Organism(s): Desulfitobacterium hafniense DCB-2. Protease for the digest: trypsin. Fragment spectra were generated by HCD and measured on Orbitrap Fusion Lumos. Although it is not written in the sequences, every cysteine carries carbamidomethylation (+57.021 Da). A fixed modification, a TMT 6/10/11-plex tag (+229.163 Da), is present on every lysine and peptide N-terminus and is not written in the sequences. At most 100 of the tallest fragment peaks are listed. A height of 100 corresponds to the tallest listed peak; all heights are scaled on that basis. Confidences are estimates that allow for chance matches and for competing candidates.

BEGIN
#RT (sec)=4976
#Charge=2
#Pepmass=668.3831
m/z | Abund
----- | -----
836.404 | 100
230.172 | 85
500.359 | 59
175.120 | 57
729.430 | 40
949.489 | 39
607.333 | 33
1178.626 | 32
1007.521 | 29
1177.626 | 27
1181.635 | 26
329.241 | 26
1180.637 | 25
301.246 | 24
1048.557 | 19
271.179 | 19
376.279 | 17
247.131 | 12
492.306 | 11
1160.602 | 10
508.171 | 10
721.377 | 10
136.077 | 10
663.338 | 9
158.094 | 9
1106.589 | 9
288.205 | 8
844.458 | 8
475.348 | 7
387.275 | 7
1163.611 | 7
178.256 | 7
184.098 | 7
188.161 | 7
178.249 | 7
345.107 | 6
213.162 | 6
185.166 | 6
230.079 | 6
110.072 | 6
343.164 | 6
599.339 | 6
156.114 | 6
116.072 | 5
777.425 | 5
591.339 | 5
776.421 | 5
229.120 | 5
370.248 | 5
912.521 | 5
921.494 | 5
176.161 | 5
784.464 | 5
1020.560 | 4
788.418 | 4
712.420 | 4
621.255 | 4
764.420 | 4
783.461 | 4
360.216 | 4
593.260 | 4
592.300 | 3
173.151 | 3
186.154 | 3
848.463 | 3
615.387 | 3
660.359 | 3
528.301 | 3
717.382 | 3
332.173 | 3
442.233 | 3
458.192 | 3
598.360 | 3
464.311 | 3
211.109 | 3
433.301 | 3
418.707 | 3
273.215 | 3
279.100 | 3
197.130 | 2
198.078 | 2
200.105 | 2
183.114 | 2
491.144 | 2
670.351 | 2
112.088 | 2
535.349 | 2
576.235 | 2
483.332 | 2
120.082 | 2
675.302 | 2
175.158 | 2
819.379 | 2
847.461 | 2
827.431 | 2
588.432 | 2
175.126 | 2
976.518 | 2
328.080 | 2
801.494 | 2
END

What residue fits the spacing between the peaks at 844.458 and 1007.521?
The residue matching the gap of 163.063 is tyrosine (Y), residue mass 163.063.

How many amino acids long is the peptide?
It contains 9 residues.

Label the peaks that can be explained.
175.120 (y1 +R), 288.205 (y2 +I), 387.275 (y3 +V), 500.359 (y4 +L), 615.387 (y5 +D), 729.430 (y6 +N), 844.458 (y7 +D), 1007.521 (y8 +Y), 329.241 (b1 +V), 492.306 (b2 +Y), 607.333 (b3 +D), 721.377 (b4 +N), 836.404 (b5 +D), 949.489 (b6 +L), 1048.557 (b7 +V), 158.094 (y1-NH3), 271.179 (y2-NH3), 370.248 (y3-NH3), 483.332 (y4-NH3), 598.360 (y5-NH3), 827.431 (y7-NH3), 819.379 (b5-NH3), 301.246 (a1), 464.311 (a2), 921.494 (a6), 1020.560 (a7), 185.166 (int LV-CO), 213.162 (int LV), 229.120 (int DL), 230.079 (int DN), 279.100 (int YD), 343.164 (int NDL), 345.107 (int DND), 442.233 (int NDLV), 458.192 (int DNDL), 508.171 (int YDND), 112.088 (imm(R-NH3)), 136.077 (imm(Y)), 230.172 (cleaved tag)

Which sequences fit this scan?
VYDNDLVIR, 99%

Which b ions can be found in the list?
b1, b2, b3, b4, b5, b6 and b7.

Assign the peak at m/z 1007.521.
The annotation at m/z 1007.521 is y8, which stands for the last 8 residues (YDNDLVIR), charge 1+.

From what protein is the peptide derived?
CRISPR-associated protein Cas5 (Dhaf_2183, B8FSK6), residues 201 to 209.